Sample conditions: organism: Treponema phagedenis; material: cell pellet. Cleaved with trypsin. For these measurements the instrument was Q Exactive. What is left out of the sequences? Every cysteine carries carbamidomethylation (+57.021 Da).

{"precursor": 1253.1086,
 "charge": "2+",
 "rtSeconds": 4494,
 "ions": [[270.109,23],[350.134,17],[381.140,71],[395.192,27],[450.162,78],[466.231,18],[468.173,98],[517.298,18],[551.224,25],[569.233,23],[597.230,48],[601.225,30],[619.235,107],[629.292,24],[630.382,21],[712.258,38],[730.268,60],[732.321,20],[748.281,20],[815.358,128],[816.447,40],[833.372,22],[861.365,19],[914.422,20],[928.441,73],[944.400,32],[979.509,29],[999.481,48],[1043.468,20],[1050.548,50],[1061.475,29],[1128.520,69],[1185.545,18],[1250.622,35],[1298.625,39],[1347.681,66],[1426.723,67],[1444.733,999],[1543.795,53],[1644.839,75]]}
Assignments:
m/z 517.298: y5
m/z 630.382: y6
m/z 816.447: y8
m/z 979.509: y9
m/z 1050.548: y10
m/z 1250.622: y12
m/z 1347.681: y13
m/z 1444.733: y14
m/z 1543.795: y15
m/z 1644.839: y16
m/z 748.281: b7
m/z 861.365: b8
m/z 1061.475: b10
m/z 1426.723: y14-H2O
m/z 381.140: b4-H2O
m/z 468.173: b5-H2O
m/z 730.268: b7-H2O
m/z 944.400: b9-H2O
m/z 1043.468: b10-H2O
m/z 833.372: a8
m/z 270.109: internal PGD
m/z 350.134: internal DSF
m/z 395.192: internal PPAE
m/z 466.231: internal PPAEA
m/z 619.235: internal PGDSFD
m/z 629.292: internal PPAEAY
Candidate peptides:
  EPGDSFDITVPPAEAYGEIAEGLK (prob. 90%)
Modified residues: none
Chemical formula: C112H169N25O40
Error: +2.7 ppm
Share of listed intensity explained: 76%
Observed mass: 2504.203 Da
Residues whose order the peaks leave open: E1-D7, A13-E14, G17-E18, A20-K24